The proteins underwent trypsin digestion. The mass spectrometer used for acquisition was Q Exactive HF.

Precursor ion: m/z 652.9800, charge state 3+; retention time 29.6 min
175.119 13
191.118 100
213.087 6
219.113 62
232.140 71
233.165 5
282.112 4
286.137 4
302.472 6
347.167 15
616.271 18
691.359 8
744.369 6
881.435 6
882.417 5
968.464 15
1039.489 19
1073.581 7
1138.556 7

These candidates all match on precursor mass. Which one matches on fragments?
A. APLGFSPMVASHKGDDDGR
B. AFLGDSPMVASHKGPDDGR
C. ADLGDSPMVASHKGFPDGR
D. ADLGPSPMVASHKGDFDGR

B; AFLGDSPMVASHKGPDDGR.

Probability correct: 99%
Assigned peaks: 191.118 -> a2+, 232.140 -> y2+, 219.113 -> b2+, 1039.489 -> y10+, 616.271 -> y6+, 347.167 -> y3+, 968.464 -> y9+, 175.119 -> y1+, 1138.556 -> y11+, 881.435 -> y8+, 213.087 -> int(PD), 744.369 -> y7+